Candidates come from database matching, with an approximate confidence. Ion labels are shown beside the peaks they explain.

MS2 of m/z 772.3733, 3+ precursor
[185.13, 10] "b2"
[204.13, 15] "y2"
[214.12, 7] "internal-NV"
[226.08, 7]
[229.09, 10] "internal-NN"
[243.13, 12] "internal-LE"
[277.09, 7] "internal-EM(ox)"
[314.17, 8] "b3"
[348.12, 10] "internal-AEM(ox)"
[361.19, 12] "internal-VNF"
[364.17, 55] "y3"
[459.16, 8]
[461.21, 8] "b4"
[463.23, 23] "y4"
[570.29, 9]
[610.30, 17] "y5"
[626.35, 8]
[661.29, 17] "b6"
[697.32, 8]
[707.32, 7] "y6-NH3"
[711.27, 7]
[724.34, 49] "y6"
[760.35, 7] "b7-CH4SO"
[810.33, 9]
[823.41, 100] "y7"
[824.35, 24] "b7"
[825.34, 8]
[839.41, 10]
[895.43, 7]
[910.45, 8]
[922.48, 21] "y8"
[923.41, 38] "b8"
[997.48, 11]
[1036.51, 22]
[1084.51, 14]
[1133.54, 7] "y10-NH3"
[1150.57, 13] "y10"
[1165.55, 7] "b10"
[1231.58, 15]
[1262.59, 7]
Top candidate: LAEM(ox)EAYVLENNVVNFVC(cam)GK (prob. 0.99)
PTMs: oxidation on M4 and carbamidomethylation on C18; Elemental formula: C101H159N25O33S2; Precursor mass error: +0.3 ppm; Explained intensity: 75%; Cleavages seen: 14 of 19; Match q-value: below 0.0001; Protein match: Trigger factor (tig, Q0KBK5); Location: 410-429; Protein's organism: Cupriavidus necator; Stretches of unproven order: L1-A2, E5-A6, L9-E10, G19-K20

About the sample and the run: Species of origin: Cupriavidus necator H16. Recorded for this sample: strain: H16 (DSM 428); genome: GCA_000009285.2; material: whole cells; setting: chemostat steady state; medium: minimal medium, ammonium limitation (fructose carbon source); dilution rate: 0.20 per hour. Enzyme used for proteolysis: trypsin. Mass spectrometer: Q Exactive HF. Fragmentation method: HCD.